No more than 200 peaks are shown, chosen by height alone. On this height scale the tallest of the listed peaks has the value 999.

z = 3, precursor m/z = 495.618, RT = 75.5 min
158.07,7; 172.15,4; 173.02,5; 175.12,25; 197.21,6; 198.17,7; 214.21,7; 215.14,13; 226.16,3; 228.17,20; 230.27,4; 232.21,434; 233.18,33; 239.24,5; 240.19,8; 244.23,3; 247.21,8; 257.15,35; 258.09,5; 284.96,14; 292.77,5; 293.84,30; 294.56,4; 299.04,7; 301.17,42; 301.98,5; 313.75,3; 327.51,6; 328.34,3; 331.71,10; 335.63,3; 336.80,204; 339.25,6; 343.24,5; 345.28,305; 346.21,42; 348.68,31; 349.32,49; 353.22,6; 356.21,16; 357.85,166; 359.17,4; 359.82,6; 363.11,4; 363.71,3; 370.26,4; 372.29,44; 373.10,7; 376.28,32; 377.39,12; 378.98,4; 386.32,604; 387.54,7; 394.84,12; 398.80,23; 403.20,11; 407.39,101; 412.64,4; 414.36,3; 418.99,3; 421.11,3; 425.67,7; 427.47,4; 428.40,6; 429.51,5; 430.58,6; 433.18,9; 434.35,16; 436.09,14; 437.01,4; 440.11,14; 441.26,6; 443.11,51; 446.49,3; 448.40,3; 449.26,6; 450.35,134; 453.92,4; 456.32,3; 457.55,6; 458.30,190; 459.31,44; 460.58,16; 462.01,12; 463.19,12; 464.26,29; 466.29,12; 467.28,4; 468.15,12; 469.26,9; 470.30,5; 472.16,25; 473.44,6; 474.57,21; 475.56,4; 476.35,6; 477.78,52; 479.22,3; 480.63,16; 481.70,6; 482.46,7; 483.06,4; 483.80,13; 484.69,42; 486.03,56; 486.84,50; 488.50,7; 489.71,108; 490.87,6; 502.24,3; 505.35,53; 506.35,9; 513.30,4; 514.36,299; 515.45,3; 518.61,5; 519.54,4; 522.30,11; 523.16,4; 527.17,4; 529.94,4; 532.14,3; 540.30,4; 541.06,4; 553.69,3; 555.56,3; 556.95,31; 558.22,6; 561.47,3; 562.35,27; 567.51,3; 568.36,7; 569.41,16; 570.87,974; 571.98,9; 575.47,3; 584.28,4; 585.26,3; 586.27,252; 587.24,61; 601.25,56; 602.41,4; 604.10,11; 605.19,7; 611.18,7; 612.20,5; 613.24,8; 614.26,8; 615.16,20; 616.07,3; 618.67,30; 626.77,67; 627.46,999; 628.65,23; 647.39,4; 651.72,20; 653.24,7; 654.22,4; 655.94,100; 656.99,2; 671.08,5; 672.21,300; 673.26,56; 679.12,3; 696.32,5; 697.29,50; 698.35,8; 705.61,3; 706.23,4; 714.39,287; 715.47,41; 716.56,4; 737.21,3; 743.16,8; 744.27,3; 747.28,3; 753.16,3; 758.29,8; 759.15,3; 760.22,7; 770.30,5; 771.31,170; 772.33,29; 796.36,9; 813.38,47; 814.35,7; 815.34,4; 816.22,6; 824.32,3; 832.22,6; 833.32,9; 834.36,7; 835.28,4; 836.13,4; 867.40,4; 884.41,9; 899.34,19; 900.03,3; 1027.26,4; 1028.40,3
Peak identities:
| m/z | ion |
|---|---|
| 175.12 | y1+ +R |
| 232.21 | y2+ +G |
| 345.28 | y3+ +L |
| 458.30 | y4+ +L |
| 586.27 | y5+ +Q |
| 293.84 | y5++ |
| 714.39 | y6+ +Q |
| 357.85 | y6++ |
| 813.38 | y7+ +V |
| 407.39 | y7++ |
| 472.16 | b2+ +[TMT6plex]-NQ |
| 601.25 | b3+ +E |
| 672.21 | b4+ +A |
| 336.80 | b4++ |
| 771.31 | b5+ +V |
| 386.32 | b5++ |
| 450.35 | b6++ +Q |
| 514.36 | b7++ +Q |
| 570.87 | b8++ +L |
| 627.46 | b9++ +L |
| 655.94 | b10++ +G |
| 489.71 | precursor-H2O+++ |
| 459.31 | y4+ 13C |
| 587.24 | y5+ 13C |
| 602.41 | b3+ 13C |
| 673.26 | b4+ 13C |
| 715.47 | y6+ 13C |
| 772.33 | b5+ 13C |
| 814.35 | y7+ 13C |
Candidate: [TMT6plex]-NQEAVQQLLGR (firm)
Molecular formula: C60[13C]4H110N19[15N]O20 | Calculated mass: 1483.8310 Da | Explained intensity: 76% | Precursor neutral mass: 1483.832 Da | Residues whose order the peaks leave open: N1-Q2

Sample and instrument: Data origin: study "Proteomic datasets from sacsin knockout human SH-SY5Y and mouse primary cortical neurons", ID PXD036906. Sample from Mus musculus. Lysates acetone precipitated, reduced, alkylated, trypsin digested, TMT labelled and mixed, high pH reversed-phase fractionated into 24 concatenated fractions; nanoLC C18 on Orbitrap Fusion Lumos in SPS-MS3 mode. Digestion protease: trypsin. Fragmented by CID. Fragment masses are of low resolution, good to about 0.5 m/z.